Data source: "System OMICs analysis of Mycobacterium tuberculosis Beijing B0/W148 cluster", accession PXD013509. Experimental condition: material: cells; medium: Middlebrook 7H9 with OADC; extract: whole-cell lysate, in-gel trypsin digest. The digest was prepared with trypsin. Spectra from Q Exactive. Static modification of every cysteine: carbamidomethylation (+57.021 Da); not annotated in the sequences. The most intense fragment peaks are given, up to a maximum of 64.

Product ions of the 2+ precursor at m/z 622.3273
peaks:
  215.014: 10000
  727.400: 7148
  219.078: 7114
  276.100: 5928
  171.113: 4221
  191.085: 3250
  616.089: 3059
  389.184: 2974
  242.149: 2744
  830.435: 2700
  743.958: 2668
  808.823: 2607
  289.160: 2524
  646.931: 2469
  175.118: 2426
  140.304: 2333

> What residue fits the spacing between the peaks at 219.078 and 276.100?
Observed 57.022, residue mass 57.021, matched to glycine (G).

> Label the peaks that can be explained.
171.113 int. GL | 175.118 y1 | 191.085 a2 | 219.078 b2 | 242.149 int. LQ | 276.100 b3 | 289.160 y3 | 389.184 b4 | 727.400 y7

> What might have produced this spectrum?
M[Oxidation]AGLQPLVEGGR - 99%

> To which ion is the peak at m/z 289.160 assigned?
The ion at m/z 289.160 is y3, corresponding to the last 3 residues (GGR), charge 1+.

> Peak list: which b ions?
b2, b3 and b4.

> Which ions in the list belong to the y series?
y1, y3 and y7.